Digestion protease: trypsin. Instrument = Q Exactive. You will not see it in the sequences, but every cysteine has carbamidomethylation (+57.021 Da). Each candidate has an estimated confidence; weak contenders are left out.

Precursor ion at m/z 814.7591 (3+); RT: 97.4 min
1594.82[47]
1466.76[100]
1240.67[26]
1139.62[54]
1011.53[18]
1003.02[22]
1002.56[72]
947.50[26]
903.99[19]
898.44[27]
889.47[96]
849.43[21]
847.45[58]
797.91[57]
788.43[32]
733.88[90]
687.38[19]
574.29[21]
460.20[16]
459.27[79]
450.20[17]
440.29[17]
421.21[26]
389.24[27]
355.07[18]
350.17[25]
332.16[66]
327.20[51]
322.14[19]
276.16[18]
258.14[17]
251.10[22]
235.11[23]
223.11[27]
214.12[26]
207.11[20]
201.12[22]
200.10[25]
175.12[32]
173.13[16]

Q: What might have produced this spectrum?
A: VSYAQSLVGAPETHLTTLDNGLR
ID confidence: 99%
Other possibilities: -

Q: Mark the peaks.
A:
mz,ion
173.13,int(SL-CO)
175.12,y(1)
200.10,int(AQ)
201.12,int(SL)
207.11,int(YA-CO)
223.11,int(SY-CO)
235.11,int(YA)
251.10,int(SY)
322.14,int(SYA)
332.16,b(3)-H2O
350.17,b(3)
421.21,b(4)
450.20,int(SYAQ)
459.27,y(4)
574.29,y(5)
687.38,y(6)
733.88,y(13)^2
788.43,y(7)
797.91,y(15)^2
847.45,y(16)^2
889.47,y(8)
903.99,y(17)^2
947.50,y(18)^2
1002.56,y(9)
1003.02,y(19)-NH3^2
1011.53,y(19)^2
1139.62,y(10)
1240.67,y(11)
1466.76,y(13)
1594.82,y(15)